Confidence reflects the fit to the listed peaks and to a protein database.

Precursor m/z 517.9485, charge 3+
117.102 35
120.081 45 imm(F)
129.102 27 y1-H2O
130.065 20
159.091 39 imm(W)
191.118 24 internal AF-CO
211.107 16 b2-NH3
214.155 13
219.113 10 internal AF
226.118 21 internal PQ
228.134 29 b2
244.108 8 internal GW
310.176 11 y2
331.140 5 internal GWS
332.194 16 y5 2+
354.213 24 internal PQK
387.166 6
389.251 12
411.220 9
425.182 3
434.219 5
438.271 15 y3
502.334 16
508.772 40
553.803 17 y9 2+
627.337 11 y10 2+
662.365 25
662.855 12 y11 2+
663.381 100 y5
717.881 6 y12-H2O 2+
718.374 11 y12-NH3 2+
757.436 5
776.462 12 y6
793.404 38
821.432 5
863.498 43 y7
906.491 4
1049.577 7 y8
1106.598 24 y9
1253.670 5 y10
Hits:
1) VQAFGWSLPQKYK, high, 99%
Mods: none | Elemental formula: C75H110N18O18 | Theoretical neutral mass: 1550.8245 Da | Matched intensity: 70% | Bond coverage: 9 of 12 | Protein: C-Jun-amino-terminal kinase-interacting protein 4 (SPAG9, O60271) | Protein positions: 643-655 | Species: Homo sapiens | Precursor neutral mass: 1550.824 Da

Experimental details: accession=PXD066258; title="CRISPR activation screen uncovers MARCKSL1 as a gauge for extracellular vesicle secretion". The sample is from Homo sapiens. The study asks how cells balance plasma membrane budding and late endosome fusion in extracellular vesicle release, following up a CRISPRa screen that identified MARCKSL1 as a regulator of CD63 surface display. These runs are gel bands from TurboID proximity biotinylation pull-downs used to find MARCKSL1 interaction partners in human cells. Cleavage enzyme: trypsin. Fragment ions were generated by HCD.